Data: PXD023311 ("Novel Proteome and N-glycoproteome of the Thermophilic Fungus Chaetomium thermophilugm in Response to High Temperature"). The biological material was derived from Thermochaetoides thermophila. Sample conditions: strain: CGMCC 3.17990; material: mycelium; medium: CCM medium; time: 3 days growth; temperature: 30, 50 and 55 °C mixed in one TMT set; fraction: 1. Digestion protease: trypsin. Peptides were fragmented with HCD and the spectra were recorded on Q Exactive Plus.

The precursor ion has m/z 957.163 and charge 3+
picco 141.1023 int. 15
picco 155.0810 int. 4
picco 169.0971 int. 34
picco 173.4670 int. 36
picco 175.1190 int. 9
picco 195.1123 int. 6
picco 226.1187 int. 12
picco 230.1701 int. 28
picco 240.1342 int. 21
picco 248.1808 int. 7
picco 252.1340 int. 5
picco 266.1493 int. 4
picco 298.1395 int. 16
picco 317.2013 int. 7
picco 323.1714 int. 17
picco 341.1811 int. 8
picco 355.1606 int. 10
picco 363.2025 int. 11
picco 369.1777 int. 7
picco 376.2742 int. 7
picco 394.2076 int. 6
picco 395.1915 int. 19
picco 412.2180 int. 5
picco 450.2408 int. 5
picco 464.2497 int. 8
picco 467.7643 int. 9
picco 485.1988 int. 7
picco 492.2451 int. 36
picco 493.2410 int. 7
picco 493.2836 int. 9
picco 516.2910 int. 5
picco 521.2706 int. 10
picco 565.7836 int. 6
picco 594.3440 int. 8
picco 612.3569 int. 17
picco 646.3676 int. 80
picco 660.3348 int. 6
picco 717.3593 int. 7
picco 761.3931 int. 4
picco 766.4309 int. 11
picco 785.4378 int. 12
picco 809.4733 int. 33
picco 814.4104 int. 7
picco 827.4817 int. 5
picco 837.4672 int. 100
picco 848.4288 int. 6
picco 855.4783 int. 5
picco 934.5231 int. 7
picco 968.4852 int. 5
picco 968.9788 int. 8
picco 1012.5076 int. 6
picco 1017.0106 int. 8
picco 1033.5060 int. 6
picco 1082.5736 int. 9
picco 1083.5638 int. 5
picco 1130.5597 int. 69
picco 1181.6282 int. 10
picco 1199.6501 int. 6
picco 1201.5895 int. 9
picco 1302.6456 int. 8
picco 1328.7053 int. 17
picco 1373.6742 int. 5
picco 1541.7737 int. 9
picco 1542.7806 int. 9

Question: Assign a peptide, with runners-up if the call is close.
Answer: (tmt)-SPPTPGAPPPAEPAATAPGQSDPVFQR
Probability correct: 0.99

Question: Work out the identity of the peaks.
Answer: int AP-CO at 141.1023 | int PG at 155.0810 | int AP at 169.0971 | y1 at 175.1190 | int PP at 195.1123 | int PGA at 226.1187 | cleaved tag at 230.1701 | int PAA at 240.1342 | int APP at 266.1493 | int PAE at 298.1395 | b1 at 317.2013 | int PGAP at 323.1714 | int PAAT at 341.1811 | int APPP at 363.2025 | int AEPA at 369.1777 | int PPAE at 395.1915 | int PAATA at 412.2180 | y3 at 450.2408 | int PGQSD at 485.1988 | int PPPAE at 492.2451 | int PPTPGA at 521.2706 | y10 2+ at 565.7836 | b4-H2O at 594.3440 | b4 at 612.3569 | y5 at 646.3676 | y6 at 761.3931 | b6 at 766.4309 | a7 at 809.4733 | b7 at 837.4672 | y7 at 848.4288 | b8 at 934.5231 | y19 2+ at 968.4852 | y19 2+ iso1 at 968.9788 | y20 2+ at 1017.0106 | y9 at 1033.5060 | y10 at 1130.5597 | b11 at 1199.6501 | y11 at 1201.5895 | y12 at 1302.6456 | b12 at 1328.7053 | y13 at 1373.6742 | y15 at 1541.7737 | y15 iso1 at 1542.7806

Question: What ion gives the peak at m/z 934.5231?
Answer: The peak at m/z 934.5231 is the ion b8, which here means the first 8 residues (SPPTPGAP), charge 1+.